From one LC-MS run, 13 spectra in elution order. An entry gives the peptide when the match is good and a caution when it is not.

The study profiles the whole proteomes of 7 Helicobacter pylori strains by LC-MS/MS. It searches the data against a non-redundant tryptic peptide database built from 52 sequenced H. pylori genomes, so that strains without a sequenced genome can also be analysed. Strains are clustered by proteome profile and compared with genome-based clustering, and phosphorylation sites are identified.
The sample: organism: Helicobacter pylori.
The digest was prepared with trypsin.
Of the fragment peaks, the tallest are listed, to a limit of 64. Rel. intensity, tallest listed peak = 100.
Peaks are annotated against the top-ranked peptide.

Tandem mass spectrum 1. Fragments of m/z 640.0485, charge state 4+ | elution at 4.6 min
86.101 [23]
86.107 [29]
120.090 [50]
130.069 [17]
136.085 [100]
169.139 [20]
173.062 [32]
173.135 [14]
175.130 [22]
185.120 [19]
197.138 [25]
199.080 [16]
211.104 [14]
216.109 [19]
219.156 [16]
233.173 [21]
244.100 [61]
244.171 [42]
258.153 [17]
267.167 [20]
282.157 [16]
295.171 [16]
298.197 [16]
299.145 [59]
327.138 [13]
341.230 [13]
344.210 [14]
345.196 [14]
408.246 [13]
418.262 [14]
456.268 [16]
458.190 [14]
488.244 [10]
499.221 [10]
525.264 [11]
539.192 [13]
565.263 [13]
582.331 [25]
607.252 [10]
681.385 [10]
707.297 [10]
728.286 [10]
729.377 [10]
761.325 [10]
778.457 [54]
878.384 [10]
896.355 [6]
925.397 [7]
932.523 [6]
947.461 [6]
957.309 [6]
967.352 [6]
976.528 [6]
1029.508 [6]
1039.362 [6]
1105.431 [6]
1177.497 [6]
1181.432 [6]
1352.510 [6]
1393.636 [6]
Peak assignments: none made
Top candidate: unassigned
Precursor neutral mass: 2556.165 Da

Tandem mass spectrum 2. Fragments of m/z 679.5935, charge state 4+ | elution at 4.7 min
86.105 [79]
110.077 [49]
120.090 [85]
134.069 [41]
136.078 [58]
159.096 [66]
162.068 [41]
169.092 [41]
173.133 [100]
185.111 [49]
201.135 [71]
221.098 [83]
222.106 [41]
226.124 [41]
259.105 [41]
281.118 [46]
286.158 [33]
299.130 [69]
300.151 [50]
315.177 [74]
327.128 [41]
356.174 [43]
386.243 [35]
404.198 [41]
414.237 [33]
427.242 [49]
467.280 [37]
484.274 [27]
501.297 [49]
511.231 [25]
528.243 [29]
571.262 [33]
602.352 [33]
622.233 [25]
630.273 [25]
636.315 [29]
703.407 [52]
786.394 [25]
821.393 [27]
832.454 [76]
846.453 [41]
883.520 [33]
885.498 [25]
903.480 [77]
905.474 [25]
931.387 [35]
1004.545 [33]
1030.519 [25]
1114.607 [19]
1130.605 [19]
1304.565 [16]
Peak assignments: none made
Top candidate: unknown
Precursor neutral mass: 2714.345 Da

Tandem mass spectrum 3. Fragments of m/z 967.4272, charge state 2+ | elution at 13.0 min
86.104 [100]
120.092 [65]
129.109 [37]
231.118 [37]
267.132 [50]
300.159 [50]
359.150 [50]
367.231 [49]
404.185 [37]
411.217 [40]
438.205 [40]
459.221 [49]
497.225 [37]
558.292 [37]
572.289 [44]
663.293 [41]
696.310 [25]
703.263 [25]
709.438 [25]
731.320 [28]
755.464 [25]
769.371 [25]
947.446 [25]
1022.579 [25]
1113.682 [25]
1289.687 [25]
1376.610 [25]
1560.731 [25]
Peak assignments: none made
Top candidate: none found
Precursor neutral mass: 1932.840 Da

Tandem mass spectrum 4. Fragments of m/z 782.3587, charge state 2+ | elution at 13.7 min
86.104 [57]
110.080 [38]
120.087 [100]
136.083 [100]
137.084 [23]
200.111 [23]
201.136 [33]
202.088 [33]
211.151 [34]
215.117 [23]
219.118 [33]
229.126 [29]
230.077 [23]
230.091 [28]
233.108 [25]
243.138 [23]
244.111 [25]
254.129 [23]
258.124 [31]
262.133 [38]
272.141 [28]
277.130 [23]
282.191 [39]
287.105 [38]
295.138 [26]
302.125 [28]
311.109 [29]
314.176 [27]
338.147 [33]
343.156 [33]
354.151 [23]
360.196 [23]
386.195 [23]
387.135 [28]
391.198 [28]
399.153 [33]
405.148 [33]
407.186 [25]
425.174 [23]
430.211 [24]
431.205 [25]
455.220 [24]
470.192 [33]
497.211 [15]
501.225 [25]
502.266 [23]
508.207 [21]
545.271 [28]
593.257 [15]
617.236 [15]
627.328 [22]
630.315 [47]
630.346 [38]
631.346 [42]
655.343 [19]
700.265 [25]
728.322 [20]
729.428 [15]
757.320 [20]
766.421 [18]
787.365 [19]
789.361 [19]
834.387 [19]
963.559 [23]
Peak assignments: none made
Top candidate: no reliable match
Precursor neutral mass: 1562.703 Da

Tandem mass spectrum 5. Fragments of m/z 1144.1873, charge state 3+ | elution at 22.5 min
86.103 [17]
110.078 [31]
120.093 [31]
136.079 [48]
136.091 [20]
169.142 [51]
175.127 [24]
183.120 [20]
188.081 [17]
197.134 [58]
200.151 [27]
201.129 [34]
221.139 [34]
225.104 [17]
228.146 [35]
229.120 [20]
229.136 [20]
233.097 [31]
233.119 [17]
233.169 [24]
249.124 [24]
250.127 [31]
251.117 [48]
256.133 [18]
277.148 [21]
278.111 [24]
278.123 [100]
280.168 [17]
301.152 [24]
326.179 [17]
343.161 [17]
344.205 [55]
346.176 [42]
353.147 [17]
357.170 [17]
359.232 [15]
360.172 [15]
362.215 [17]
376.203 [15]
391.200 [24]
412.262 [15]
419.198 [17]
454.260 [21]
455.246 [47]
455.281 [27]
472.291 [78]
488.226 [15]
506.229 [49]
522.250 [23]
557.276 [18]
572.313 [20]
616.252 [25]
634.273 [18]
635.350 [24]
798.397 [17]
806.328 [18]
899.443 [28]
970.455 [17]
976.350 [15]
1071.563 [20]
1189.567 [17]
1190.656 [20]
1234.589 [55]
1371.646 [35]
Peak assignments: {"472.291": "y(4)", "635.350": "y(5)", "1071.563": "y(9)", "1234.589": "y(10)", "1371.646": "y(11)", "278.111": "b(2)", "391.200": "b(3)", "506.229": "b(4)", "136.091": "y(2)-NH3++"}
Top candidate: YNIDIQPVFIDFNDDYSHYTATYYPSIR
Match confidence: very likely, 90%
Elemental formula: C160H220N36O49 | Backbone bonds with an ion: 8 of 27 | Precursor neutral mass: 3429.540 Da | Residues the ladder does not order: Y1-N2, I5-S17, T20-Y23, P25-R28

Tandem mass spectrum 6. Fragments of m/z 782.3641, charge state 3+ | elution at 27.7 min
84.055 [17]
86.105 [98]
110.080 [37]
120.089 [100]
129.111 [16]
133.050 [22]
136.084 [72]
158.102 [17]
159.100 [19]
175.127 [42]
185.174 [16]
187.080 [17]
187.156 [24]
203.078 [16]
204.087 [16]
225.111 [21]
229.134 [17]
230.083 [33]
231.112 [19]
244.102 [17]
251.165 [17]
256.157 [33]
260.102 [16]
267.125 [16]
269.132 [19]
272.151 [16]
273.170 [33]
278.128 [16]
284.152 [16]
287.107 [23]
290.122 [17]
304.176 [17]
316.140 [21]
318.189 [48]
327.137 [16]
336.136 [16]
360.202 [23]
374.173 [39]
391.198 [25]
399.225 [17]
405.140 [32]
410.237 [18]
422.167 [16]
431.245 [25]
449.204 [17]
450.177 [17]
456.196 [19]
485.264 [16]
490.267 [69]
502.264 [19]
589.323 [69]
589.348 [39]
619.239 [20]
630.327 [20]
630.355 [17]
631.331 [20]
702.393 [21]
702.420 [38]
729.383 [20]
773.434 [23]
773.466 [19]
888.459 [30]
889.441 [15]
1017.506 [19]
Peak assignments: none made
Top candidate: no confident match
Precursor neutral mass: 2344.070 Da

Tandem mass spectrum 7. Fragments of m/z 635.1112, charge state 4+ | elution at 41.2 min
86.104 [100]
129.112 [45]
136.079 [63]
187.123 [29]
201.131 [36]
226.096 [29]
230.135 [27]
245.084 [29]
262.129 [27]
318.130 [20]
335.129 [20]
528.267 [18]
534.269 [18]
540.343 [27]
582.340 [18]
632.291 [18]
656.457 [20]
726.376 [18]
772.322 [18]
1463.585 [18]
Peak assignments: none made
Top candidate: unassigned
Precursor neutral mass: 2536.416 Da

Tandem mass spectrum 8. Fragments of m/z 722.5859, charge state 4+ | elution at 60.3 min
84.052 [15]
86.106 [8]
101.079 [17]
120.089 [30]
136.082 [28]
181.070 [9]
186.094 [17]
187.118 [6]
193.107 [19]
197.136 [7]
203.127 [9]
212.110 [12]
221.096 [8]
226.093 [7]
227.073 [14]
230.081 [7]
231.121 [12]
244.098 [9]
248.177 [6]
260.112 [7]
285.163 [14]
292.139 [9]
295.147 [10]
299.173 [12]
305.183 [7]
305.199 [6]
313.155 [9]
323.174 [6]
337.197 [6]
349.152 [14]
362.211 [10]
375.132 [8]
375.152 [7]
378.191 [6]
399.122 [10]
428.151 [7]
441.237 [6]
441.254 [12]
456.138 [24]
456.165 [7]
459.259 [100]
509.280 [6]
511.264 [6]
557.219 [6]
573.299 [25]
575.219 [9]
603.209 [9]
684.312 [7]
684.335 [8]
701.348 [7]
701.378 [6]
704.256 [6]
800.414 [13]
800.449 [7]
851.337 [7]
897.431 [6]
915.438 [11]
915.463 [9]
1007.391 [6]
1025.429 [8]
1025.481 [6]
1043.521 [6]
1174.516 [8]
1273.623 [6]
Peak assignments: {"378.191": "y(6)++", "915.438": "b(7)", "1043.521": "b(8)", "897.431": "b(7)-H2O"}
Top candidate: NFEFYTIKHIKDMGSHPSEDHLNK
Match confidence: long shot, 30%
Precursor neutral mass: 2886.314 Da

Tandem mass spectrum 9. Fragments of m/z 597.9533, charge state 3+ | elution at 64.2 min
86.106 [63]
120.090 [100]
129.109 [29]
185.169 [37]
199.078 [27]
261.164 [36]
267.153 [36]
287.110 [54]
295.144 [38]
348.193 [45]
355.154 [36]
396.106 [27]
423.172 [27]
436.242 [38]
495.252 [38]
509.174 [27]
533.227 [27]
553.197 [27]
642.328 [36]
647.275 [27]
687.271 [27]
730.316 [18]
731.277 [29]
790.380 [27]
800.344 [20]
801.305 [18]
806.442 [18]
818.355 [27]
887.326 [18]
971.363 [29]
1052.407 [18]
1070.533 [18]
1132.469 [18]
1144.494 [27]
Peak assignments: none made
Top candidate: no confident match
Precursor neutral mass: 1790.838 Da

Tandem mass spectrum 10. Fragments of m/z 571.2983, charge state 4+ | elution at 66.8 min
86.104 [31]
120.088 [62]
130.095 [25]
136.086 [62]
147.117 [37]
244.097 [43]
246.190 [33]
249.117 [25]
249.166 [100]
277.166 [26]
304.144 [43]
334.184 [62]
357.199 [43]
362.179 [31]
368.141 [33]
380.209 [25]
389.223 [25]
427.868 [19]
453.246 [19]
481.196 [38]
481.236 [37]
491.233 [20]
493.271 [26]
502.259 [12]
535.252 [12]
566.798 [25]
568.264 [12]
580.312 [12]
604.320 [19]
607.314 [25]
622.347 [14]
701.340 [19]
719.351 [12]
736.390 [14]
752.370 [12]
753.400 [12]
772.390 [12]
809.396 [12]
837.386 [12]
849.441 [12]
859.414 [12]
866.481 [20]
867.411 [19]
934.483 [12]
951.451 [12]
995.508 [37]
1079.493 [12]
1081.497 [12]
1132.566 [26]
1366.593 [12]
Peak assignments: {"622.347": "y(5)", "753.400": "y(6)", "866.481": "y(7)", "995.508": "y(8)", "1132.566": "y(9)", "566.798": "y(9)++", "849.441": "y(7)-NH3"}
Top candidate: LYGM[Oxidation]VTLDQIHEIMQTFVK
Match confidence: very likely, 90%
Elemental formula: C103H164N24O30S2 | Backbone bonds with an ion: 5 of 18 | Precursor neutral mass: 2281.164 Da | Residues the ladder does not order: L1-I10, Q15-K19

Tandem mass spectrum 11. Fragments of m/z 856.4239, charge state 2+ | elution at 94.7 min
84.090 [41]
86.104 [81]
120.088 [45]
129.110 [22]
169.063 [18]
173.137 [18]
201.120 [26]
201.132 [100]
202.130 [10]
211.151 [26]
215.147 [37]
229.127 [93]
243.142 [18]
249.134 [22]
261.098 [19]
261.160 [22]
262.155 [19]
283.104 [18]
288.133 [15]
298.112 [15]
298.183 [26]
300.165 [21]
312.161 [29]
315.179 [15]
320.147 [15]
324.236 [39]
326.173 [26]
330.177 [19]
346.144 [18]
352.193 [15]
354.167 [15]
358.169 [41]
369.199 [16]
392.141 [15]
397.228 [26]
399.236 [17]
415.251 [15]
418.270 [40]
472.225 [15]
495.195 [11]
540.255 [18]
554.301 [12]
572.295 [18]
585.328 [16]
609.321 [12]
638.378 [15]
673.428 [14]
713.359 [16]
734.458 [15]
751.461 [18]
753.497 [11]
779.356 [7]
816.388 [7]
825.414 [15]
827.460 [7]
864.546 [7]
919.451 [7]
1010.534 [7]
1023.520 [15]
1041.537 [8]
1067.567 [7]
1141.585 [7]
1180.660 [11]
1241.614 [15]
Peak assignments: {"418.270": "y(4)", "825.414": "y(7)", "1241.614": "y(11)", "572.295": "b(5)", "201.120": "a(2)"}
Top candidate: DLELTVESFMESIAK
Match confidence: toss-up, 45%
Precursor neutral mass: 1710.833 Da

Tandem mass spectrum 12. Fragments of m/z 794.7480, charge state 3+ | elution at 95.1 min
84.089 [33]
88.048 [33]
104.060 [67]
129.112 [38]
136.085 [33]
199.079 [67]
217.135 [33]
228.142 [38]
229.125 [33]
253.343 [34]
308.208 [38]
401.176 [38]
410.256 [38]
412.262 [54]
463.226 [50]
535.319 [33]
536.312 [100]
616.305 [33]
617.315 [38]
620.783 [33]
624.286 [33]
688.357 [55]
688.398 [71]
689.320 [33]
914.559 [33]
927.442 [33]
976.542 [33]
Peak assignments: none made
Top candidate: not identified
Precursor neutral mass: 2381.222 Da

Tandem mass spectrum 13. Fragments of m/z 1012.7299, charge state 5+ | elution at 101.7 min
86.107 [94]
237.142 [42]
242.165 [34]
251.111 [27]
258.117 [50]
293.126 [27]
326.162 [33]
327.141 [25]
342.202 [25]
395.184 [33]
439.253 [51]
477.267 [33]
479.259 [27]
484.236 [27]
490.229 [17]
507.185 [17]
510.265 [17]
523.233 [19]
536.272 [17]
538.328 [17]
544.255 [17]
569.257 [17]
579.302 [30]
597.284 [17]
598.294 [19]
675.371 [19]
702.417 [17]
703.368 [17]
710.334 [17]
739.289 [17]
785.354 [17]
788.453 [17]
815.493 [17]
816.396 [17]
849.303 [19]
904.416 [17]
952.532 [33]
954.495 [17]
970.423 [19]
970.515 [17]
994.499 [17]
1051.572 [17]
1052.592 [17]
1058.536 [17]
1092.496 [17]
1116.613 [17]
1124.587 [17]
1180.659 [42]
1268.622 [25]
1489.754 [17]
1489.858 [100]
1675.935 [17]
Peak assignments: none made
Top candidate: unidentified
Precursor neutral mass: 5058.613 Da